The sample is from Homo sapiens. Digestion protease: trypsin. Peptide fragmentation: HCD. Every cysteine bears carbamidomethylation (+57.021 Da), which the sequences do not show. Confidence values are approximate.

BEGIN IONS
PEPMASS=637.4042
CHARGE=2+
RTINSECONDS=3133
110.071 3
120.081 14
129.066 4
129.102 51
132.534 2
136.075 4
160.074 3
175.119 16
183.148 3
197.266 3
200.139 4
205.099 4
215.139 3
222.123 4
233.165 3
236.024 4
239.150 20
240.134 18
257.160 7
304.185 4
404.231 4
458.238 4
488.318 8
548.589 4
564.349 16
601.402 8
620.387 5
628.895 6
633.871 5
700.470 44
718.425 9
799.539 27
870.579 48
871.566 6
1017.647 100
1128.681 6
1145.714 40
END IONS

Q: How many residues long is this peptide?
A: 11 residues.

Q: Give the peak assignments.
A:
y1 +R 175.119
y4 +LSL 488.318
y5 +L 601.402
y6 +V 700.470
y7 +V 799.539
y8 +A 870.579
y9 +F 1017.647
y10 +Q 1145.714
b2 +KQ 257.160
b3 +F 404.231
y10-NH3 1128.681
y10-H2O²⁺ 564.349
b2-H2O 239.150
b2-NH3 240.134
b4-NH3 458.238
prec-NH3²⁺ 628.895
F immonium 120.081

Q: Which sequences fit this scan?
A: KQFAVVLLSLR (firm)